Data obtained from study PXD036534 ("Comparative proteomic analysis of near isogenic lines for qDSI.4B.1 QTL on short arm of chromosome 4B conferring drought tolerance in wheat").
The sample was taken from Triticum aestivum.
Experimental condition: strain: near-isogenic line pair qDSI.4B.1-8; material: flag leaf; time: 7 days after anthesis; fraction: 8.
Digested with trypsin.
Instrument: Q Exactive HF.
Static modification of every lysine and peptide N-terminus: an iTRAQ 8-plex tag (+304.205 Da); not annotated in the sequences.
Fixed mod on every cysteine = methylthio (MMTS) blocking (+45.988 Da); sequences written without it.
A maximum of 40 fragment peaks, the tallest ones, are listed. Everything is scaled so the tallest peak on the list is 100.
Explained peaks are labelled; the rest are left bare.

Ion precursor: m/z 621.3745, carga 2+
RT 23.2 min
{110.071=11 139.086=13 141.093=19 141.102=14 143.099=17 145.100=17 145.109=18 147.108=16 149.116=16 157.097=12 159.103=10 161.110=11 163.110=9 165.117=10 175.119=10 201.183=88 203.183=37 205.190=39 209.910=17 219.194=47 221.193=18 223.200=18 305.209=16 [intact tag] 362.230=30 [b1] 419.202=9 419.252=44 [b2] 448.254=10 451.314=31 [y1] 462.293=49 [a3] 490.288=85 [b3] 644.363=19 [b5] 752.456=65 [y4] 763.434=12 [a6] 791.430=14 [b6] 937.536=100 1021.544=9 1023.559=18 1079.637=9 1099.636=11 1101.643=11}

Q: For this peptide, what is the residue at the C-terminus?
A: That is lysine (K).

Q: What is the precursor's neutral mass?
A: The calculation (m/z − 1.00728) × 2 returns 1240.734 Da.

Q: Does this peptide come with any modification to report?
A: No, none to report.

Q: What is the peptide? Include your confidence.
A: GGAPGFK
Assignment confidence: 98%